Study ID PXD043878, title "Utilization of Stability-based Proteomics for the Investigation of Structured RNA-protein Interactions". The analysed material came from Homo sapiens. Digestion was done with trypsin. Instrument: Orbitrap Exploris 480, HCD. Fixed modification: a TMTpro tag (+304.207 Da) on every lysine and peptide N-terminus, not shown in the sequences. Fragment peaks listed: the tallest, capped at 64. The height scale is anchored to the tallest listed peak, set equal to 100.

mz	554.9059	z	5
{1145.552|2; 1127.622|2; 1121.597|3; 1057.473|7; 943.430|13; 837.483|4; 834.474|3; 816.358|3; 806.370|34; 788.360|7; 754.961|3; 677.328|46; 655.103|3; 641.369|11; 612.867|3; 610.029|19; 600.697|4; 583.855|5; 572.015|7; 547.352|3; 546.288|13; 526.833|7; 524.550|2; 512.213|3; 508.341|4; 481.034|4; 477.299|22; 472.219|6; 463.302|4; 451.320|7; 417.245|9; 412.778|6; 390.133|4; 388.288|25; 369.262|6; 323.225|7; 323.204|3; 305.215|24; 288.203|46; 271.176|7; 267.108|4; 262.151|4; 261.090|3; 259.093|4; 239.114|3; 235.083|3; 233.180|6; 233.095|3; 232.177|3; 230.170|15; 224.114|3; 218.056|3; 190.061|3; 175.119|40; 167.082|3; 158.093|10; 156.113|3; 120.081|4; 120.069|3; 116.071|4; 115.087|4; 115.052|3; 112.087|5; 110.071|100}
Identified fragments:
175.119,y1
288.203,y2
417.245,y3
546.288,y4
677.328,y5
806.370,y6
943.430,y7
472.219,y7(2+)
1057.473,y8
369.262,b1(2+)
412.778,b2(2+)
477.299,b3(2+)
526.833,b4(2+)
583.855,b5(2+)
641.369,b6(2+)
572.015,b7(3+)
610.029,b8(3+)
158.093,y1-17
271.176,y2-17
788.360,y6-18
233.095,internal EM-28
239.114,internal HE-28
259.093,internal EE
261.090,internal EM
267.108,internal HE
390.133,internal EME
547.352,internal KN
110.071,immonium H
112.087,immonium R-17
305.215,cleaved tag
Ranked matches:
  KSEVNDKNHEMEEIR | high
Mods: only the fixed ones; Chemical formula: C99[13C]21H199N27[15N]6O38S; Calculated monoisotopic mass: 2769.4901 Da; Matched intensity: 76%; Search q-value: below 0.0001; From protein: Structural maintenance of chromosomes protein 1A (SMC1A, Q14683)